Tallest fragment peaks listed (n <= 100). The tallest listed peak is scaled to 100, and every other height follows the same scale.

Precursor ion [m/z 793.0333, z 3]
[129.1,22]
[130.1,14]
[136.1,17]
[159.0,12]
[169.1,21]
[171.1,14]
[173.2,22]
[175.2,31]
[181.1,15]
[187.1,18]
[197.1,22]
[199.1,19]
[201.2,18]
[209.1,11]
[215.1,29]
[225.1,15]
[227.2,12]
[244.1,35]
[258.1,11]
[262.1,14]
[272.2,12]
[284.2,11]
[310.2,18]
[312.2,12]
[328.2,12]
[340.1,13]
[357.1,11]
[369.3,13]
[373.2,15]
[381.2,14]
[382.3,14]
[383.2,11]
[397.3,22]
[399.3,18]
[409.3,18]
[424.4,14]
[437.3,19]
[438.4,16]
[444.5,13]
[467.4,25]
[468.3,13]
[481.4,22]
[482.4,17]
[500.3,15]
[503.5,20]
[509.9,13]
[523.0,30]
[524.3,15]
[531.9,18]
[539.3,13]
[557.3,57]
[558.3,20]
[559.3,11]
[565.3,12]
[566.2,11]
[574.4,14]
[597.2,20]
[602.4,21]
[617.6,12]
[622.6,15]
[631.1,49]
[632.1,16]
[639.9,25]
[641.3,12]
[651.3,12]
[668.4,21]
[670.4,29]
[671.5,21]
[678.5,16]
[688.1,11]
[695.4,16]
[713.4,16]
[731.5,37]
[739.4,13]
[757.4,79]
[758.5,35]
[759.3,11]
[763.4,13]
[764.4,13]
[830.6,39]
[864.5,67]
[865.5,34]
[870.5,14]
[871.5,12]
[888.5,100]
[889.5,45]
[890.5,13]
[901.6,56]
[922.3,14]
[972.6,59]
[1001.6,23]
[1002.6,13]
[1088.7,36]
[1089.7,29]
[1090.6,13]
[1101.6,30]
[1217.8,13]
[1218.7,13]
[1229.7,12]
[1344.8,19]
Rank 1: GELHSGSLT[Phospho]PTESIMSLGTHSR - 65%; else GELHSGSLTPT[Phospho]ESIMSLGTHSR - 30%
The peaks do not settle the modification site.
From protein: Trafficking kinesin-binding protein 1 (Trak1, Q6PD31) | Location: 528-549 | Observed mass: 2376.078 Da
Peak labels, taking the likeliest candidate:
169.1	b2-H2O
175.2	y1
187.1	b2
262.1	y2
272.2	a3
381.2	y3-H2O
399.3	y3
409.3	a4
437.3	b4
481.4	b10-H3PO4++
500.3	y4
524.3	b5
531.9	b11-H3PO4++
539.3	y5-H2O
557.3	y5
558.3	y5 isotope
639.9	b13-H3PO4++
668.4	b7
670.4	y6
739.4	y7-H2O
757.4	y7
758.5	y7 isotope
763.4	b8-H2O
864.5	b9-H3PO4
865.5	b9-H3PO4 isotope
870.5	y8-H2O
888.5	y8
889.5	y8 isotope
1001.6	y9
1002.6	y9 isotope
1088.7	y10
1089.7	y10 isotope

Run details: Origin (species): Mus musculus. The spectra were recorded on Orbitrap Fusion Lumos. Fragments were measured at unit resolution, so match them within 0.5 m/z.